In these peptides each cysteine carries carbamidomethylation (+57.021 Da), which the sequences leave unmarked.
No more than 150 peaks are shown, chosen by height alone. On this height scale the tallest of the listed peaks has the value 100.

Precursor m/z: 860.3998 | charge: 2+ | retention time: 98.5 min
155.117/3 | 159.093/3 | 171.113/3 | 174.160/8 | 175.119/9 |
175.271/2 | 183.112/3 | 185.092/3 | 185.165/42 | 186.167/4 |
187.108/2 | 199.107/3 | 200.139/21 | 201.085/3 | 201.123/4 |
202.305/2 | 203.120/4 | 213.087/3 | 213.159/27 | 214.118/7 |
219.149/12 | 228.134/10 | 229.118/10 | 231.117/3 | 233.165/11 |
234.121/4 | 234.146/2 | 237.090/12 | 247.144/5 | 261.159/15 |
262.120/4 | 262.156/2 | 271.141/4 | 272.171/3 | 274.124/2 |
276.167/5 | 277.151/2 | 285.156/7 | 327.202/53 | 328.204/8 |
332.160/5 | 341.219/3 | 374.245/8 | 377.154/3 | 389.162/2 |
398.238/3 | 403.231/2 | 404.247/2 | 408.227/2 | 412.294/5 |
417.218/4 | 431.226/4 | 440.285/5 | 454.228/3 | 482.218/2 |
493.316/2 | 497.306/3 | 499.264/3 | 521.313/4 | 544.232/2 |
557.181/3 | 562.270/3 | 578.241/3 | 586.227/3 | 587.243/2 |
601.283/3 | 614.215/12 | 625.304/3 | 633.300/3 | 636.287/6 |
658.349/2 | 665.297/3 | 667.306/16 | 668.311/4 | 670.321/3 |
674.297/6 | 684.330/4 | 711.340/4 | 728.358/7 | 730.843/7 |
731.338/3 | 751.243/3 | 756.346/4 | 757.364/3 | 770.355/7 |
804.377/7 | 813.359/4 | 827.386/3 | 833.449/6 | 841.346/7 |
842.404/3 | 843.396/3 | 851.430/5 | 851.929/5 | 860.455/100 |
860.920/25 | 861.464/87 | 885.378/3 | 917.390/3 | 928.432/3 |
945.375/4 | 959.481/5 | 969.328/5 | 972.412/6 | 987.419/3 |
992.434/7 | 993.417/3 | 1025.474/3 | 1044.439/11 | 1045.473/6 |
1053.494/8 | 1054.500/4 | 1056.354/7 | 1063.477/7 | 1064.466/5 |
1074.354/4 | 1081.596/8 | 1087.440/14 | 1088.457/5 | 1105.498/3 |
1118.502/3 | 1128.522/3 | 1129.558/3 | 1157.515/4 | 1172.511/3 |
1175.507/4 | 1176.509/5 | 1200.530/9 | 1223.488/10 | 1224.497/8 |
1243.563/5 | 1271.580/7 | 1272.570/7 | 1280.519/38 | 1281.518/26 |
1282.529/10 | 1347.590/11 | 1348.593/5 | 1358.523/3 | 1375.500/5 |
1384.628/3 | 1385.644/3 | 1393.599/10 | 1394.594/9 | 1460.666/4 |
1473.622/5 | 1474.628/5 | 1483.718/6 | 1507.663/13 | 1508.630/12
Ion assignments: y2 +MS (237.090) | y6 (667.306) | y7 +H (804.377) | y9 +MG (992.434) | y10 +A (1063.477) | y11 +C (1223.488) | y12 +G (1280.519) | y13 +L (1393.599) | y14 +N (1507.663) | b2 +LV (213.159) | b3 +N (327.202) | b4 +L (440.285) | b5 +G (497.306) | b10 (1053.494) | b13 +PSF (1384.628) | b14 +V (1483.718) | y10-H2O (1045.473) | b7-NH3 (711.340) | a2 (185.165) | a4 (412.294) | internal-NLG (285.156) | internal-PSF (332.160) | internal-PSFV (431.226) | internal-PSFVM (562.270) | a2 13C (186.167) | b3 13C (328.204) | y6 13C (668.311) | b10 13C (1054.500) | y11 13C (1224.497) | y12 13C (1281.518) | y12 13C2 (1282.529) | y13 13C (1394.594)
Call: LVNLGCAMGHPSFVMS (confident)
Precursor error: -5.4 ppm
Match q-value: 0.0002
From protein: Adenosylhomocysteinase (Ahcy, G3HAN8)
Protein positions: 344-359
Species: Cricetulus griseus
Cleavage: one end was not made by the enzyme

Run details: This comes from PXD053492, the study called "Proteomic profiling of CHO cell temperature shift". In terms of species, the sample is from Cricetulus griseus. Peptides were produced with trypsin as the protease. Fragmentation by HCD; spectra measured on Orbitrap Eclipse.